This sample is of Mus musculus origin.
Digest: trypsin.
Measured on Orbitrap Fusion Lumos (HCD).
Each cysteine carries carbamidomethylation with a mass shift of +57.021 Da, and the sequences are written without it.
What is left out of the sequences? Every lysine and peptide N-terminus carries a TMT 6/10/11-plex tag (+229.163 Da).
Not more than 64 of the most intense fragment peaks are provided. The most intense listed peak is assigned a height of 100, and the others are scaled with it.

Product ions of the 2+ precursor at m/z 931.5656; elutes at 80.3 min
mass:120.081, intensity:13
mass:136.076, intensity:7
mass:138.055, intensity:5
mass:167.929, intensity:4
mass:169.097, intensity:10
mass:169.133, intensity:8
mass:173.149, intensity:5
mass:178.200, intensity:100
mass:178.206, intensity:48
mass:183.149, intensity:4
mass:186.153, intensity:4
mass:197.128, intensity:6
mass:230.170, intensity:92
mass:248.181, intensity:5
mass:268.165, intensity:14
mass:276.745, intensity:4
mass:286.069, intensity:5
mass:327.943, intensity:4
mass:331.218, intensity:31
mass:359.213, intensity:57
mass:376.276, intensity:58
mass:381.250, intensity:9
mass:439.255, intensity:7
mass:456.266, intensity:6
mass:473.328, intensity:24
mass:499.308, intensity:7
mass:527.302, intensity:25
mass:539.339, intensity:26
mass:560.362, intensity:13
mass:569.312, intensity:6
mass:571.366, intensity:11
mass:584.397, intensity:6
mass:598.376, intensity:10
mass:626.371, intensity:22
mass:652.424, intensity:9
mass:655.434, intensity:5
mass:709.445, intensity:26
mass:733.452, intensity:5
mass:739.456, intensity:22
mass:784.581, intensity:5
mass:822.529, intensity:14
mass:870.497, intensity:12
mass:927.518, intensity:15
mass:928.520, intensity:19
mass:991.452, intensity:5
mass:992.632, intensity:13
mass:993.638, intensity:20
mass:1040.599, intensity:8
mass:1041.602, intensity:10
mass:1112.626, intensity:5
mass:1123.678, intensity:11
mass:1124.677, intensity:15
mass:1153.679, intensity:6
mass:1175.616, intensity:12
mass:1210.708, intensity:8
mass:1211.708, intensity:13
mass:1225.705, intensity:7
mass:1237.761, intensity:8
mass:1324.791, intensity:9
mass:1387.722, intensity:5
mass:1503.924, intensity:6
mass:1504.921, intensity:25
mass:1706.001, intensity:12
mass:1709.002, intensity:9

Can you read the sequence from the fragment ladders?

With m/z 931.5656 and charge 2+, the precursor has a neutral mass of 1861.117 Da.

With water plus a proton (19.018) as the starting point, the y ladder from the C-terminus reads:
y1 376.276: +357.258 = K(+229.16)
y2 539.339: +163.063 = Y
y3 652.424: +113.085 = L/I
y4 709.445: +57.021 = G
y5 822.529: +113.084 = L/I
y7 992.632: +170.103 = a gap, perhaps A + V, or G + L/I
y8 1123.678: +131.046 = M
y 1503.924: +380.246 = a gap, left open
From the last y ion to the intact peptide (MH+): 358.20 = E with the terminal +229.16

b fragments, read from the N-terminus, starting with one proton (1.007):
b1 359.213: +358.206 = E with the terminal +229.16
b2 456.266: +97.053 = P
b3 527.302: +71.036 = A
b4 626.371: +99.069 = V
b5 739.456: +113.085 = L/I
b6 870.497: +131.041 = M
b7 927.518: +57.021 = G
b8 1040.599: +113.081 = L/I
b9 1153.679: +113.080 = L/I
b10 1210.708: +57.029 = G
Subtracting water and the last b ion from MH+: 633.41 = a gap, left open

Matched peptide: EPAVLMGILGIYK. Calculated mass: 1861.115 Da. Telling L from I takes more than these masses.

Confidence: near certain
Assignments:
230.170: intact tag
376.276: y1
359.213: b1
331.218: a1
709.445: y4
539.339: y2
527.302: b3
626.371: b4
739.456: b5
1124.677: y8 iso1
927.518: b7
822.529: y5
268.165: int PAV
992.632: y7
870.497: b6
1123.678: y8
598.376: a4
1041.602: b8 iso1
652.424: y3
381.250: int PAVL
1210.708: b10
1040.599: b8
499.308: a3
136.076: imm. Y
1153.679: b9
569.312: int PAVLMG
456.266: b2
1503.924: y12